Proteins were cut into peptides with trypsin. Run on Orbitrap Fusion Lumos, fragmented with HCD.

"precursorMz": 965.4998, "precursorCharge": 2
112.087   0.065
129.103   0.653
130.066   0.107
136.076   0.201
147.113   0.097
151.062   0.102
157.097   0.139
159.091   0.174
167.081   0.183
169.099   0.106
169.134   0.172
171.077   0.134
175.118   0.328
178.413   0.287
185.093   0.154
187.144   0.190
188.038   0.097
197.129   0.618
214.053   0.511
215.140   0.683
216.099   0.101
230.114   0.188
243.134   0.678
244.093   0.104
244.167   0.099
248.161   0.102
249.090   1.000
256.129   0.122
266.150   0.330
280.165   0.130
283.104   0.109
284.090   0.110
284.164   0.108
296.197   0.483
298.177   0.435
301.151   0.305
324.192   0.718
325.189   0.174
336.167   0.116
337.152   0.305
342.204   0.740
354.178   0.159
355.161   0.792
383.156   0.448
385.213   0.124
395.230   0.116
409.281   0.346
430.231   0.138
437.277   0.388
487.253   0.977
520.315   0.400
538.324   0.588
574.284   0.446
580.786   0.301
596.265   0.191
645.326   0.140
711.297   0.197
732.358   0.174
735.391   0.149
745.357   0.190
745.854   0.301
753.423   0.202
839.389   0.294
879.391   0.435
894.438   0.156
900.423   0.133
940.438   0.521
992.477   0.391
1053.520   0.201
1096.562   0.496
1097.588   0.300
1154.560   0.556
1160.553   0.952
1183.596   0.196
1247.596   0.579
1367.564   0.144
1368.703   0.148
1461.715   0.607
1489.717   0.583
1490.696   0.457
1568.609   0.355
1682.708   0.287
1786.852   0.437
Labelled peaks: y1 +K = 147.113; y4 +PGE(cam) = 487.253; y5 +S = 574.284; y6 +A = 645.326; y7 +S = 732.358; y8 +M(ox) = 879.391; y9 +I = 992.477; y11 +PA = 1160.553; y11^2 = 580.786; y12 +S = 1247.596; y1-H2O = 129.103; y11-CH4SO = 1096.562; y12-CH4SO = 1183.596; b3-NH3 = 324.192; b4-NH3 = 437.277; b5-NH3 = 538.324; b7-NH3 = 753.423; int SPA = 256.129; int LTQS = 430.231
Match: QIVLTQSPAIM(ox)SASPGE(cam)K
Confidence: 0.50
Also possible: QIVLTQSPALM(ox)SASPGE(cam)K [0.20]
Observed mass: 1928.985 Da